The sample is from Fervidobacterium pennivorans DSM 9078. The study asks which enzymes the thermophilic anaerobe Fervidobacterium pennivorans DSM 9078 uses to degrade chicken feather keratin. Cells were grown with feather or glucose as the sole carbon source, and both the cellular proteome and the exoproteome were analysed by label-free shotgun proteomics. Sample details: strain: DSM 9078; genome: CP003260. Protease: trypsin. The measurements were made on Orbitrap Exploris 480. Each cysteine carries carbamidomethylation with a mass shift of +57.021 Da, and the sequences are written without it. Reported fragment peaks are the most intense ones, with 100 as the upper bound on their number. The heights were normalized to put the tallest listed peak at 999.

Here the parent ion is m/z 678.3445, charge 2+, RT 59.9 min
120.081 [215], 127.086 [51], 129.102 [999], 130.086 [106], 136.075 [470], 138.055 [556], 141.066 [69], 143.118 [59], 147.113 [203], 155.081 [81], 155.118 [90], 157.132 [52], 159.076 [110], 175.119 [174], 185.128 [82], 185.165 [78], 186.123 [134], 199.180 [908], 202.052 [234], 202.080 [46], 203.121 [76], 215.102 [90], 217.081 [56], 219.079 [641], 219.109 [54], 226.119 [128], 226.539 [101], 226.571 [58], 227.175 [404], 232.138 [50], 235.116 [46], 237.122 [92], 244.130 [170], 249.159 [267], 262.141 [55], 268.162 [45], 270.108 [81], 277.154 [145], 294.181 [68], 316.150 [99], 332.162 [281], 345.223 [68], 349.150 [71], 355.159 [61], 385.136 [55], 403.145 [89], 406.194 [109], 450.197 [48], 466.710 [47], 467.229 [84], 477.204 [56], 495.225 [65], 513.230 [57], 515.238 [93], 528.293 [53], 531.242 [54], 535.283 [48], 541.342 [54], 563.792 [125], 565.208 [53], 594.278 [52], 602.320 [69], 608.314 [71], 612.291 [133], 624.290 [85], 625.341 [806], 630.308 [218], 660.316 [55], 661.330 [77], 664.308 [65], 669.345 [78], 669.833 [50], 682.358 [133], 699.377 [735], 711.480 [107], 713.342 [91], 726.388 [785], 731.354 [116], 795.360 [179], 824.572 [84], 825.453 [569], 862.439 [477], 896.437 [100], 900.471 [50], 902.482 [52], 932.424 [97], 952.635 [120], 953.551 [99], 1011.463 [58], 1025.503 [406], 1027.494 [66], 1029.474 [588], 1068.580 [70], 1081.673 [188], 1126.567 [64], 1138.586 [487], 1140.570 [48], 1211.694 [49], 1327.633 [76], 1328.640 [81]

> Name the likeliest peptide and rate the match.
#1 GTEDKVTPPQGAR	very likely, 90%

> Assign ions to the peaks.
- 141.07: b2-H2O
- 159.08: b2
- 175.12: y1
- 270.11: b3-H2O
- 385.14: b4-H2O
- 403.15: b4
- 406.19: b8-NH3 2+
- 513.23: b5-H2O
- 528.29: y5
- 531.24: b5
- 608.31: y6-NH3
- 612.29: b6-H2O
- 625.34: y6
- 630.31: b6
- 669.35: prec-H2O 2+
- 669.83: prec-NH3 2+
- 713.34: b7-H2O
- 726.39: y7
- 731.35: b7
- 825.45: y8
- 953.55: y9
- 1068.58: y10